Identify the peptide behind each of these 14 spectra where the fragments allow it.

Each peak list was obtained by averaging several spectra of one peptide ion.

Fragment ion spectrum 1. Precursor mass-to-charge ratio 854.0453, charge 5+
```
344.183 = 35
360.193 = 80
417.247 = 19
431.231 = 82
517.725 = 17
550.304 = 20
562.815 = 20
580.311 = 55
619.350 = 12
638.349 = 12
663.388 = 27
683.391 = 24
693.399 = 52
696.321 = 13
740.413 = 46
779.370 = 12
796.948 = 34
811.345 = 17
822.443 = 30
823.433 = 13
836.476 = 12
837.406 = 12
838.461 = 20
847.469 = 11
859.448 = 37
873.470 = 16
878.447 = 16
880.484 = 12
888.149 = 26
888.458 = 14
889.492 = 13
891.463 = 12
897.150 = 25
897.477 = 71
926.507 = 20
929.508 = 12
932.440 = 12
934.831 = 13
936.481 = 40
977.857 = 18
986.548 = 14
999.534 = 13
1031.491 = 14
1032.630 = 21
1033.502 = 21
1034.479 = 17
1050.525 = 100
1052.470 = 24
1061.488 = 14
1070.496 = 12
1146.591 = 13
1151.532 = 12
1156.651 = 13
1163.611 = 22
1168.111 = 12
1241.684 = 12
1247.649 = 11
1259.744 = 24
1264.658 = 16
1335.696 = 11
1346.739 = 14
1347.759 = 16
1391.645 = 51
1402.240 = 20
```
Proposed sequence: IADHLLPHLNLQN(+0.98)ITTMAEQHQGIIQATINNELYEIR
Confidence: 50%
Other candidates: IADHLLPHLNLQNITTMAEQHQ(+0.98)GIIQATINNELYEIR, probability 20%; IADHLLPHLNLQNITTMAEQ(+0.98)HQGIIQATINNELYEIR, probability 20%; IADHLLPHLNLQNITTMAEQHQGIIQ(+0.98)ATINNELYEIR, probability 5%
The fragments leave the site open.
Source protein: Phosphotransferase RcsD (rcsD, P39838) | Residues: 384-420 | Organism: Escherichia coli
Marked peaks, assuming the first: 417.247 is y3, 550.304 is b5, 562.815 is b10²⁺, 580.311 is y4, 619.350 is b11²⁺, 663.388 is b6, 683.391 is b12²⁺, 693.399 is y5, 822.443 is y6, 823.433 is y6+i, 836.476 is y14-H2O²⁺, 889.492 is b16-H2O²⁺, 936.481 is y7, 977.857 is b26³⁺, 999.534 is b18²⁺, 1033.502 is y8-NH3, 1050.525 is y8, 1146.591 is y9-NH3, 1163.611 is y9, 1247.649 is y10-NH3, 1264.658 is y10, 1335.696 is y11, 1347.759 is b12-H2O, 1402.240 is b25²⁺

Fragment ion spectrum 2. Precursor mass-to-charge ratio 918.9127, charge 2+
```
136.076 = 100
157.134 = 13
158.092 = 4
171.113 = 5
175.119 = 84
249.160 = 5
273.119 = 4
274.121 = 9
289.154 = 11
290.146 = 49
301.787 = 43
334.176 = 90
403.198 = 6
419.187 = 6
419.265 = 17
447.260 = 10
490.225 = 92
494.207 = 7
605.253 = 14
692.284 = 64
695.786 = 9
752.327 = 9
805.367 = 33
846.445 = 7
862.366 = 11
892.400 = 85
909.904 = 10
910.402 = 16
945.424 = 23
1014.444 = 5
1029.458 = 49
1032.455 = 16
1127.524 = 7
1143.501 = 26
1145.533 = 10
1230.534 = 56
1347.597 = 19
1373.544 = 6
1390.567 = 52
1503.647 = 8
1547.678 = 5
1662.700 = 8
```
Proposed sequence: IGYLC(+57.02)SNHSISDAEDR
Confidence: 99%
Other candidates: -
Modified residues: carbamidomethylation on C5 | Source protein: HTH-type transcriptional regulator GalR (galR, P03024) | Residues: 179-194 | Organism: Escherichia coli
Marked peaks: 136.076 is Imm-Y, 158.092 is y1-NH3, 171.113 is b2, 175.119 is y1, 273.119 is y2-NH3, 274.121 is internal-LC(+57.02), 290.146 is y2, 334.176 is b3, 419.187 is y3, 419.265 is a4, 447.260 is b4, 490.225 is y4, 494.207 is internal-GYLC(+57.02), 605.253 is y5, 692.284 is y6, 695.786 is y12²⁺, 752.327 is y13²⁺, 805.367 is y7, 862.366 is y15²⁺, 892.400 is y8, 909.904 is prec-H2O²⁺, 910.402 is prec-NH3²⁺, 945.424 is b8, 1014.444 is b9-H2O, 1029.458 is y9, 1032.455 is b9, 1127.524 is b10-H2O, 1143.501 is y10, 1145.533 is b10, 1230.534 is y11, 1347.597 is b12, 1373.544 is y12-NH3, 1390.567 is y12, 1503.647 is y13, 1547.678 is b14, 1662.700 is b15

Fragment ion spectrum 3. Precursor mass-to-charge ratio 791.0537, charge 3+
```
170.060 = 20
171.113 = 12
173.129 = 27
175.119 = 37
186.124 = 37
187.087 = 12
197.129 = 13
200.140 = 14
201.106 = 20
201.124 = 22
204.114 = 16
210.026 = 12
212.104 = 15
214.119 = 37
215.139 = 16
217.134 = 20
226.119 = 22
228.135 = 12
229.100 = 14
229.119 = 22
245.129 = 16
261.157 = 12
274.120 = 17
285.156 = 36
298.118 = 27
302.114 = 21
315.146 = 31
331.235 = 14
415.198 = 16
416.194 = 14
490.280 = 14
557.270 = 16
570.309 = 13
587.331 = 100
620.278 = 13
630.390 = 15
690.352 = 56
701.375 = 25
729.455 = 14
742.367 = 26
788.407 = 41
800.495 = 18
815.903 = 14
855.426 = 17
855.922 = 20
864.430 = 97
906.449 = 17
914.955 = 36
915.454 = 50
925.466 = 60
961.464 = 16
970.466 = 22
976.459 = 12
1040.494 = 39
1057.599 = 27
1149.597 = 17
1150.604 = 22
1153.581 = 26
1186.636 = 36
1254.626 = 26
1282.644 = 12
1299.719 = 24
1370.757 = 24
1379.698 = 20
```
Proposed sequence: IDWQTPFTQTLDHSNPPFAR
Confidence: 99%
Other candidates: -
Modified residues: none | Source protein: Propionate--CoA ligase (prpE, P77495) | Residues: 25-44 | Organism: Escherichia coli
Marked peaks: 175.119 is y1, 197.129 is internal-TL-H2O, 201.124 is a2, 212.104 is internal-NP, 215.139 is internal-TL, 217.134 is internal-PF-CO, 229.119 is b2, 245.129 is internal-PF, 274.120 is internal-DW-CO, 302.114 is internal-DW, 315.146 is internal-WQ, 415.198 is b3, 416.194 is internal-WQT, 490.280 is y4, 570.309 is y5-NH3, 587.331 is y5, 701.375 is y6, 742.367 is y13²⁺, 788.407 is y7, 815.903 is y14²⁺, 855.426 is y15-H2O²⁺, 855.922 is y15-NH3²⁺, 864.430 is y15²⁺, 906.449 is y16-NH3²⁺, 914.955 is y16²⁺, 915.454 is y16²⁺+i, 925.466 is y8, 970.466 is y17-NH3²⁺, 1040.494 is y9, 1153.581 is y10, 1254.626 is y11

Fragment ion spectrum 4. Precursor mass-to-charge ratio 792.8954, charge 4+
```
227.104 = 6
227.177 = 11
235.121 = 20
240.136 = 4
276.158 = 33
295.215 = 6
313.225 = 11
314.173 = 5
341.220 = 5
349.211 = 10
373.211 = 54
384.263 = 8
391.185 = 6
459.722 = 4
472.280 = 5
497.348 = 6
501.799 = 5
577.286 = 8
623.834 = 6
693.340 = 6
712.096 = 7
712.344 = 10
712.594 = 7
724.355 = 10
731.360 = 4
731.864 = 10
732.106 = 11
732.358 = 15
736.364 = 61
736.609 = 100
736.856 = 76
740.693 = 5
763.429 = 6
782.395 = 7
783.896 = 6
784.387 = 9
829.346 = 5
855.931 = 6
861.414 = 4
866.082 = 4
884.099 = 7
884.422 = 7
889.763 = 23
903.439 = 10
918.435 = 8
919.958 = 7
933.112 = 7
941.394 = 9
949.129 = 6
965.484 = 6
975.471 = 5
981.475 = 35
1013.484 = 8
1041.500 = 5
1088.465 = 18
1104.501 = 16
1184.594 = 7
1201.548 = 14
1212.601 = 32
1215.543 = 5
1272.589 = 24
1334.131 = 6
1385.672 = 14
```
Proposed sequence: IIPHLIRQEKEDSETFQGEGHFSVDEK
Confidence: 90%
Other candidates: -
Modified residues: none | Source protein: Protein translocase subunit SecA (secA, P10408) | Residues: 242-268 | Organism: Escherichia coli
Marked peaks: 227.177 is b2, 276.158 is y2, 391.185 is y3, 459.722 is y8²⁺, 577.286 is y5, 712.096 is y24⁴⁺, 712.344 is y24⁴⁺+i, 712.594 is y24⁴⁺+2i, 724.355 is y6, 736.364 is y25⁴⁺, 736.609 is y25⁴⁺+i, 736.856 is y25⁴⁺+2i, 861.414 is y7, 903.439 is y23³⁺, 918.435 is y8, 949.129 is y24³⁺, 981.475 is y25³⁺, 1104.501 is y10, 1215.543 is y11-NH3

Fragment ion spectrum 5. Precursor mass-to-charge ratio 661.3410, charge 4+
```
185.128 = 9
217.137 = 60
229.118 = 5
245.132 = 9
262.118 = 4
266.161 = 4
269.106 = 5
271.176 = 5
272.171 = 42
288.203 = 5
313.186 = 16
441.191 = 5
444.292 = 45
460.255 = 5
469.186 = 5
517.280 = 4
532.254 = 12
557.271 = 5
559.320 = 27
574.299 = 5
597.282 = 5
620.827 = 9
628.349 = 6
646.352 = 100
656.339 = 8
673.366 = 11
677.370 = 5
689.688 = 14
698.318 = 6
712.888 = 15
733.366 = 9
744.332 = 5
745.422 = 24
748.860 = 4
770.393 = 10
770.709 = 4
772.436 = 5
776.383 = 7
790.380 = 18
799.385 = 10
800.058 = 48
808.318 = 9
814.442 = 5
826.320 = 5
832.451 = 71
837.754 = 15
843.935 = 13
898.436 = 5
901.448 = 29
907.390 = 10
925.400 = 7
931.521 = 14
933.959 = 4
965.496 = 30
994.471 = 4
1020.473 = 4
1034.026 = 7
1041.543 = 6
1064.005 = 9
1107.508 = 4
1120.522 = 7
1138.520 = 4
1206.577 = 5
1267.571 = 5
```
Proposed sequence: IAQFNVVSEAHN(+0.98)EGTIVSVSDGVIR
Confidence: 99%
Other candidates: -
Modified residues: deamidation on N12 | Source protein: ATP synthase subunit alpha (atpA, P0ABB0) | Residues: 16-40 | Organism: Escherichia coli
Marked peaks: 185.128 is b2, 262.118 is internal-FN, 271.176 is y2-NH3, 288.203 is y2, 313.186 is b3, 444.292 is y4, 460.255 is b4, 557.271 is b5-NH3, 559.320 is y5, 574.299 is b5, 646.352 is y6, 673.366 is b6, 745.422 is y7, 772.436 is b7, 814.442 is y8-H2O, 832.451 is y8, 931.521 is y9, 1041.543 is b10-H2O

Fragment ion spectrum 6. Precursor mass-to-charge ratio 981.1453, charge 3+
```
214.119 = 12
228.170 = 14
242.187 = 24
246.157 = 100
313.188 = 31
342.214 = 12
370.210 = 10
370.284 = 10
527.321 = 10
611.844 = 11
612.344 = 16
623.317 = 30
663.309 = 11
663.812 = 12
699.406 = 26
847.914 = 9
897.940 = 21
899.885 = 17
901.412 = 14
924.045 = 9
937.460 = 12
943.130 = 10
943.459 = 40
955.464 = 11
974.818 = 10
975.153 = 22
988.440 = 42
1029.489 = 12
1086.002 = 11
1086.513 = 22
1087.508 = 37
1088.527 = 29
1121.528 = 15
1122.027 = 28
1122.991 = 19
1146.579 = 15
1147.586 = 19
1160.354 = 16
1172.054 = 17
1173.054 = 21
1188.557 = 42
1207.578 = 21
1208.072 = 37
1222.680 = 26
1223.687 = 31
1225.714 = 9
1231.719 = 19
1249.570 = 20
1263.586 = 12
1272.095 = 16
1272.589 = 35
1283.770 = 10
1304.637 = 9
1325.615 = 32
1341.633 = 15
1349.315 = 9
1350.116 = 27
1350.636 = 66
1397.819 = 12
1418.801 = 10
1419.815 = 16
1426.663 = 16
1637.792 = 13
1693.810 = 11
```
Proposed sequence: IKGVEATAN(+0.98)FDTGPLTHTVSYDYVDAR
Confidence: 99%
Other candidates: -
Modified residues: deamidation on N9 | Source protein: Vitamin B12 transporter BtuB (btuB, P06129) | Residues: 481-507 | Organism: Escherichia coli
Marked peaks: 242.187 is b2, 246.157 is y2, 527.321 is b5, 623.317 is y5, 663.309 is y11²⁺, 663.812 is y11²⁺+i, 699.406 is b7, 897.940 is y16²⁺, 901.412 is y7, 943.459 is y26³⁺, 955.464 is y17²⁺, 975.153 is prec-H2O³⁺, 988.440 is y8, 1086.513 is y19²⁺, 1087.508 is y9, 1088.527 is y9+i, 1122.027 is y20²⁺, 1188.557 is y10, 1208.072 is y22²⁺, 1263.586 is y23-H2O²⁺, 1272.589 is y23²⁺, 1325.615 is y11, 1341.633 is y25-H2O²⁺, 1350.636 is y25²⁺, 1426.663 is y12, 1693.810 is y15

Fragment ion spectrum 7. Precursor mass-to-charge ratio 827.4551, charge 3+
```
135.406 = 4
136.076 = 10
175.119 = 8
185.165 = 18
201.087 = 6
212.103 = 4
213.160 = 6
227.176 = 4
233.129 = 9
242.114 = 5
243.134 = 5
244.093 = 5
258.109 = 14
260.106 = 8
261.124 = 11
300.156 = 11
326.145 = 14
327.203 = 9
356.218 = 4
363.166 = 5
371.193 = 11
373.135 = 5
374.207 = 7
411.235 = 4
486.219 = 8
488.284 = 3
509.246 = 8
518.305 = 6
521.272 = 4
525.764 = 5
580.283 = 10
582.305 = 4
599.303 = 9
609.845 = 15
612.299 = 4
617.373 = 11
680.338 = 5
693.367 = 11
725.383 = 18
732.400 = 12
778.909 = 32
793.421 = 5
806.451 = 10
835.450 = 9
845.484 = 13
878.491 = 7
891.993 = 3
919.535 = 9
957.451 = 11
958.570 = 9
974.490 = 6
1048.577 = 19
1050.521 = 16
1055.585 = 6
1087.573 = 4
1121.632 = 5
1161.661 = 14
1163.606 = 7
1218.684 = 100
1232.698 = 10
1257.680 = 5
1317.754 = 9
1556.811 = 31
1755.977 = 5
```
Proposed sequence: IGEAPSGIPNNLVPYLLDVASGKR
Confidence: 99%
Other candidates: -
Modified residues: none
Marked peaks: 136.076 is Imm-Y, 175.119 is y1, 185.165 is internal-LV-CO, 201.087 is internal-EA, 212.103 is internal-PN, 213.160 is internal-LV, 227.176 is internal-LL, 233.129 is internal-PY-CO, 242.114 is internal-PSG, 258.109 is internal-GEA, 261.124 is internal-PY, 300.156 is b3, 326.145 is internal-PNN, 327.203 is internal-NLV, 371.193 is b4, 374.207 is internal-PYL, 518.305 is y5, 609.845 is y11²⁺, 612.299 is b7, 617.373 is y6, 725.383 is b8, 732.400 is y7, 845.484 is y8, 878.491 is y16²⁺, 958.570 is y9, 1050.521 is b11, 1055.585 is y20²⁺, 1121.632 is y10, 1163.606 is b12, 1218.684 is y11, 1317.754 is y12, 1755.977 is y16

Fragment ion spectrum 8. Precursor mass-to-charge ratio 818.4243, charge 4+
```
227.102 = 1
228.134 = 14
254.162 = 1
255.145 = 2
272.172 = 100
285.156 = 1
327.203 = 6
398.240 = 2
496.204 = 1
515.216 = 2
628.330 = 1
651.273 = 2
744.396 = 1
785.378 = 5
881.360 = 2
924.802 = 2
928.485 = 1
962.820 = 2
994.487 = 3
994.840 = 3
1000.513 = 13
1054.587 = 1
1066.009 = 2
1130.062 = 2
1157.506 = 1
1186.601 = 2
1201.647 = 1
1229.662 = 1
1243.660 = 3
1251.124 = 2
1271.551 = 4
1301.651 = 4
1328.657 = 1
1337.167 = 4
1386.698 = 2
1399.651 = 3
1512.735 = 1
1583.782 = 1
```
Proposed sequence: INVATELKNAFSQALKNYLTEHPEATDPR
Confidence: 90%
Other candidates: -
Modified residues: none | Source protein: D-tagatose-1,6-bisphosphate aldolase subunit GatY (gatY, P0C8J6) | Residues: 229-257 | Organism: Escherichia coli
Marked peaks: 227.102 is internal-PE, 228.134 is b2, 254.162 is y2-H2O, 255.145 is y2-NH3, 272.172 is y2, 285.156 is internal-NVA, 327.203 is b3, 398.240 is b4, 628.330 is b6, 744.396 is b14²⁺, 785.378 is y7, 924.802 is y24³⁺, 928.485 is b25³⁺, 1000.513 is b27³⁺, 1054.587 is b10, 1201.647 is b11, 1243.660 is b22²⁺, 1386.698 is y24²⁺

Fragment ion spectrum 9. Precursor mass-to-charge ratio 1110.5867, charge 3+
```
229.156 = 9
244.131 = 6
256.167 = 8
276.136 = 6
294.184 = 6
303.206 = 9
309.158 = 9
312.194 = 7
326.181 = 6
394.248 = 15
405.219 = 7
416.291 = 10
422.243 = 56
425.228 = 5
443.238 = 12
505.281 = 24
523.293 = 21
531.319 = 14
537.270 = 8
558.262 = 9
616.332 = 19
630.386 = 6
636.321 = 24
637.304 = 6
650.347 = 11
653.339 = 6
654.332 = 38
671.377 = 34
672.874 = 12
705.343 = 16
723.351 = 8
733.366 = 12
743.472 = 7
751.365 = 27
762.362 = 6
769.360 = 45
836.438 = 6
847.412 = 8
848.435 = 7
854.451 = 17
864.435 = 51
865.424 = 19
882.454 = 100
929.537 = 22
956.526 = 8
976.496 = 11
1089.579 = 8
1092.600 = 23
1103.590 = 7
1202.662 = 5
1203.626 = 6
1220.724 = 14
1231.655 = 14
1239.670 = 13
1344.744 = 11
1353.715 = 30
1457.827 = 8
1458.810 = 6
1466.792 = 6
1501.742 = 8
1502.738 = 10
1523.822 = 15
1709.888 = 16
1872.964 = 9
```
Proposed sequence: IAAPFKQAEFQILYGEGINFYGELVDLGVK
Confidence: 99%
Other candidates: -
Modified residues: none | Source protein: Protein RecA (recA, P0A7G6) | Residues: 252-281 | Organism: Escherichia coli
Marked peaks: 229.156 is y2-NH3, 256.167 is b3, 303.206 is y3, 416.291 is y4, 531.319 is y5, 616.332 is b11²⁺, 630.386 is y6, 672.874 is b12²⁺, 743.472 is y7, 929.537 is y9, 956.526 is b9, 1092.600 is y10, 1103.590 is b10, 1231.655 is b11, 1239.670 is y11, 1344.744 is b12, 1353.715 is y12, 1457.827 is b13, 1458.810 is b13+i, 1466.792 is y13, 1523.822 is y14, 1709.888 is y16, 1872.964 is y17

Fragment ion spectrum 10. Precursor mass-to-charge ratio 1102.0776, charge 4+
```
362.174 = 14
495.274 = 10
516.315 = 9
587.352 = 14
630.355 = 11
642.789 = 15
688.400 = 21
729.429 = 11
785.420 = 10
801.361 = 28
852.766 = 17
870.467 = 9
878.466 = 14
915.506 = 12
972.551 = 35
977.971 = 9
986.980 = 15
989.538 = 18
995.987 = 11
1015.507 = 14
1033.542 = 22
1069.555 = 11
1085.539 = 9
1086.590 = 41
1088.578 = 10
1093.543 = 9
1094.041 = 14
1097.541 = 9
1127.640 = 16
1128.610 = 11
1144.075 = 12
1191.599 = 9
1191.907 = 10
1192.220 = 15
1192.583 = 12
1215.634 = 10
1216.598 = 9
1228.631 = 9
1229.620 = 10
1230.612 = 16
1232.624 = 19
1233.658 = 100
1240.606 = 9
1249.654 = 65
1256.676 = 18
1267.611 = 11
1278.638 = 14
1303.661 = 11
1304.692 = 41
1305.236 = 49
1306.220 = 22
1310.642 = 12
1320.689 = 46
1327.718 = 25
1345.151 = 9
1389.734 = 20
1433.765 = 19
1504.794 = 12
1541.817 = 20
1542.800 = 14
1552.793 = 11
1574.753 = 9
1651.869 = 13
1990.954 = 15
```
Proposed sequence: ISQATGSTEIDRLSDVDTTPVVVNGVVFALAYNGNLTALDLR
Confidence: 90%
Other candidates: -
Modified residues: none | Source protein: Outer membrane protein assembly factor BamB (bamB, P77774) | Residues: 232-273 | Organism: Escherichia coli
Marked peaks: 516.315 is y4, 587.352 is y5, 688.400 is y6, 915.506 is y8, 972.551 is y9, 986.980 is b19-H2O²⁺, 995.987 is b19²⁺, 1069.555 is y10-NH3, 1086.590 is y10, 1094.041 is b21²⁺, 1232.624 is y11-NH3, 1249.654 is y11, 1278.638 is b25²⁺, 1303.661 is y12-NH3, 1320.689 is y12, 1433.765 is y13, 1504.794 is y14, 1574.753 is b15, 1651.869 is y15, 1990.954 is b19

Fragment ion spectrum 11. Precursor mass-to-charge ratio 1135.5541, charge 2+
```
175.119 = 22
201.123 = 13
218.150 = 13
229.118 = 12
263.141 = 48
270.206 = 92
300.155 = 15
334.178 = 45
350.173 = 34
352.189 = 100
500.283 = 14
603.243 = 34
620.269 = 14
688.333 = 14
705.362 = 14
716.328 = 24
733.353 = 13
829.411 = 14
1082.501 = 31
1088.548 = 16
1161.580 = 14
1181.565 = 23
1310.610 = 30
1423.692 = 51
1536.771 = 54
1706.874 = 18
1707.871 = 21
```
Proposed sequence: IDGN(+0.98)YGIILEVNC(+57.02)QTDFVAK
Confidence: 90%
Other candidates: -
Modified residues: deamidation on N4 and carbamidomethylation on C13 | Source protein: Elongation factor Ts (tsf, P0A6P1) | Residues: 66-85 | Organism: Escherichia coli
Marked peaks: 201.123 is a2, 218.150 is y2, 229.118 is b2, 334.178 is internal-YGI, 603.243 is b6-H2O, 716.328 is b7-H2O, 829.411 is b8-H2O, 1082.501 is y9, 1181.565 is y10, 1310.610 is y11, 1423.692 is y12, 1536.771 is y13, 1706.874 is y15, 1707.871 is y15+i

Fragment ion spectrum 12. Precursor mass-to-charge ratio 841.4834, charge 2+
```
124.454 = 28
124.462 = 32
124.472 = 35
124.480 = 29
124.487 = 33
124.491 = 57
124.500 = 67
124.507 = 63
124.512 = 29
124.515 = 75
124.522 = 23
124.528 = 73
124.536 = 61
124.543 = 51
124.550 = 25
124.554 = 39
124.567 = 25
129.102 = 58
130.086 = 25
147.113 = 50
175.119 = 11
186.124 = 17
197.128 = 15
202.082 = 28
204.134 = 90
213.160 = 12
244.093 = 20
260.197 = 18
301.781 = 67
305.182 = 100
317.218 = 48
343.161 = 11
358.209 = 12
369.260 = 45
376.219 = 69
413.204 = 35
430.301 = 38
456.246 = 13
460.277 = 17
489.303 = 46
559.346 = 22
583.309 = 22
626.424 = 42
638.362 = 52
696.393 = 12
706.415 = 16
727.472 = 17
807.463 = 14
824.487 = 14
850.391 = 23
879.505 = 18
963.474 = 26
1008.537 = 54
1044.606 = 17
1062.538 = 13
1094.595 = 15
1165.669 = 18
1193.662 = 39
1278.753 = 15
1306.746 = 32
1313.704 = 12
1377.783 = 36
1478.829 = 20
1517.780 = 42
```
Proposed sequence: IVRPGDLQQSVLATGK
Confidence: 99%
Other candidates: -
Modified residues: none | Source protein: Macrolide export protein MacA (macA, P75830) | Residues: 40-55 | Organism: Escherichia coli
Marked peaks: 129.102 is y1-H2O, 130.086 is y1-NH3, 147.113 is y1, 186.124 is y2-H2O, 204.134 is y2, 213.160 is b2, 305.182 is y3, 358.209 is y4-H2O, 369.260 is b3, 376.219 is y4, 489.303 is y5, 638.362 is b6, 879.505 is b8, 1044.606 is y10, 1094.595 is b10, 1165.669 is a11, 1193.662 is b11, 1278.753 is a12, 1306.746 is b12, 1313.704 is y13, 1377.783 is b13, 1478.829 is b14

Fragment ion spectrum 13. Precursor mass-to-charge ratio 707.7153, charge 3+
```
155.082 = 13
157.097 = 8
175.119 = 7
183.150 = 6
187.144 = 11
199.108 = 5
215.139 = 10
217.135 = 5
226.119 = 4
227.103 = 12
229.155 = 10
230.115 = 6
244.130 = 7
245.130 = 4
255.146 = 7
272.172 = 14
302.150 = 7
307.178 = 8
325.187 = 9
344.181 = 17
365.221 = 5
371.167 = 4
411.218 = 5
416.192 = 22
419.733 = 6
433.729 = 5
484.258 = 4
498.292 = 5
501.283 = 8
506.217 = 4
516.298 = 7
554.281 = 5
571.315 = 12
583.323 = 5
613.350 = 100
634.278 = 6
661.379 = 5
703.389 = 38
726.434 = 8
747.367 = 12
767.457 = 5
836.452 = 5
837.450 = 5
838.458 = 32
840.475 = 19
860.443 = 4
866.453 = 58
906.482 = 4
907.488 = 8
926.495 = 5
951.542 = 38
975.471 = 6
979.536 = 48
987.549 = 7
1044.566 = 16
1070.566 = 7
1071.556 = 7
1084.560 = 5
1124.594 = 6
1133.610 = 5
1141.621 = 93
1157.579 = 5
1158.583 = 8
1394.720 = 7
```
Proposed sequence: IRAFTN(+0.98)YLPGFNIPMLPR
Confidence: 55%
Other candidates: IRAFTNYLPGFN(+0.98)IPMLPR, probability 40%
The fragments leave the site open.
Source protein: Exoribonuclease 2 (rnb, P30850) | Residues: 247-264 | Organism: Escherichia coli
Marked peaks, assuming the first: 175.119 is y1, 255.146 is y2-NH3, 272.172 is y2, 302.150 is internal-PGF, 307.178 is y5²⁺, 325.187 is internal-NIP, 344.181 is b6-NH3²⁺, 416.192 is internal-PGFN, 498.292 is y4-H2O, 516.298 is y4, 571.315 is y10²⁺, 613.350 is y5, 726.434 is y6, 840.475 is y7, 860.443 is b15-NH3²⁺, 987.549 is y8, 1044.566 is y9, 1124.594 is y10-NH3, 1141.621 is y10

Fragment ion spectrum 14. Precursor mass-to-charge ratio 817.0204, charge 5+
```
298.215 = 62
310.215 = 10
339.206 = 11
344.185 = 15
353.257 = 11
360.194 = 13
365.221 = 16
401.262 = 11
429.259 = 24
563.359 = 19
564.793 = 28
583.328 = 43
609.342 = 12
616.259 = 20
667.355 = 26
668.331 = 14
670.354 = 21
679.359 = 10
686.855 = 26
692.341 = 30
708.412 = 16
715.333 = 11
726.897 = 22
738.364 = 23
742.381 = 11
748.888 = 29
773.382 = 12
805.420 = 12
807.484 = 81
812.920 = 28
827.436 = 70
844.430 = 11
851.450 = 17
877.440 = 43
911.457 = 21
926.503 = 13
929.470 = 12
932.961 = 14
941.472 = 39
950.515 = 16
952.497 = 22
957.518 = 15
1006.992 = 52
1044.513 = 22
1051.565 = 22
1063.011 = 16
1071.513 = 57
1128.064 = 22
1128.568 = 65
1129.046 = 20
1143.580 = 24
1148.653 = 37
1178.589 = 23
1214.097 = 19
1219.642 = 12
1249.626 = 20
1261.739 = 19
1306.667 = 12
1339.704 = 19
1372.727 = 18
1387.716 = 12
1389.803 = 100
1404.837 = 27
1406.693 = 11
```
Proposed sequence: IALMPQSTSDVLTLLAATLEMQEQYADRPIITMSMAK
Confidence: 90%
Other candidates: -
Modified residues: none | Source protein: 3-dehydroquinate dehydratase (aroD, P05194) | Residues: 171-207 | Organism: Escherichia coli
Marked peaks: 298.215 is b3, 344.185 is internal-TLE, 401.262 is a4, 429.259 is b4, 616.259 is internal-PQSTSD, 667.355 is y12²⁺, 748.888 is y13²⁺, 812.920 is y14²⁺, 877.440 is y15²⁺, 929.470 is b9, 932.961 is y16-NH3²⁺, 941.472 is y16²⁺, 1006.992 is y17²⁺, 1044.513 is b10, 1051.565 is y28³⁺, 1063.011 is y18-NH3²⁺, 1071.513 is y18²⁺, 1128.064 is y19²⁺, 1143.580 is b11, 1178.589 is y20²⁺, 1214.097 is y21²⁺, 1249.626 is y22²⁺, 1339.704 is b13-H2O

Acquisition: Sample origin: Escherichia coli. These are HCD spectra.